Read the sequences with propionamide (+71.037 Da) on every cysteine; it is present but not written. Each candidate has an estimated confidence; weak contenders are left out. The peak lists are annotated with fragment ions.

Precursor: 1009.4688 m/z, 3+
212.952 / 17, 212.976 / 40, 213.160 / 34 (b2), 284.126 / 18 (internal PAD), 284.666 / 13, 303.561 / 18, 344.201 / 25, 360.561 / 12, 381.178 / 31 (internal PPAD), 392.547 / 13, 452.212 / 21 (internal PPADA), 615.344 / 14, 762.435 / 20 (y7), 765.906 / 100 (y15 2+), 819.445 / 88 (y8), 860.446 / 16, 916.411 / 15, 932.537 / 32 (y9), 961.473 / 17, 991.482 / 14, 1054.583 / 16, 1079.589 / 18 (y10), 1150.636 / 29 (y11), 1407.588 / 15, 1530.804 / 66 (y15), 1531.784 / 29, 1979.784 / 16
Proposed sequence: IVM[Oxidation]VGDGATDM[Oxidation]EACPPADAFIGFGGNVIR
Estimated confidence: 90%
Modifications: oxidation on M3 and oxidation on M11
Calculated mass: 3025.3984 Da
Error: -4.6 ppm
Share of listed intensity explained: 61%
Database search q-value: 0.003
Protein match: Phosphoserine phosphatase (PSPH, Q2KHU0)
Order taken from the database: I1-V2, M3-C14, P15-D18, F23-R29

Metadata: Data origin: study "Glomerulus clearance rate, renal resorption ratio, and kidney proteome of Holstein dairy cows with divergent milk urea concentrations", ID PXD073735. The biological material was derived from Bos taurus. Proteolytic enzyme: trypsin. The instrument used was Q Exactive HF.